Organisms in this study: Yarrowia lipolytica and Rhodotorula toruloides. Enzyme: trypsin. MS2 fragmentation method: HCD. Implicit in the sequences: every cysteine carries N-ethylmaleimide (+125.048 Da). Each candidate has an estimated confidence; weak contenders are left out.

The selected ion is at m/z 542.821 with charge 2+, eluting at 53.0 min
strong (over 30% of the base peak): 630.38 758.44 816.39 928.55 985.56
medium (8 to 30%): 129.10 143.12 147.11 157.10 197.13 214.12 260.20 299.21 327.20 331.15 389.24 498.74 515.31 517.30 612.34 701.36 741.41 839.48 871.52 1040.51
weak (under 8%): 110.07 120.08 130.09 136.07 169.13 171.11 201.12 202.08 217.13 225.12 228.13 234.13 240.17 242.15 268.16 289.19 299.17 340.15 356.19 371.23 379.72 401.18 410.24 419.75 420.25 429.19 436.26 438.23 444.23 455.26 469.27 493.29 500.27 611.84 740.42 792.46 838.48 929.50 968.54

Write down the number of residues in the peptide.
Number of residues: 10.

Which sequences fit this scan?
VGGLQLQELK, probability 99%

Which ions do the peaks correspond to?
129.10 = a2, 130.09 = y1-NH3, 143.12 = int. GL-CO, 147.11 = y1, 157.10 = b2, 171.11 = int. GL, 214.12 = b3, 228.13 = int. GGL, 242.15 = int. LQ, 260.20 = y2, 299.17 = int. GLQ, 299.21 = a4, 327.20 = b4, 356.19 = int. GGLQ, 371.23 = y3-H2O, 379.72 = y6++, 389.24 = y3, 436.26 = y7++, 438.23 = b5-NH3, 455.26 = b5, 493.29 = y9++, 500.27 = y4-NH3, 517.30 = y4, 630.38 = y5, 740.42 = y6-H2O, 741.41 = y6-NH3, 758.44 = y6, 871.52 = y7, 928.55 = y8, 968.54 = y9-NH3, 985.56 = y9

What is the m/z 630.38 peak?
The peak at m/z 630.38 comes from y5, that is, the last 5 residues (LQELK), charge 1+.

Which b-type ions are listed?
b2, b3, b4 and b5.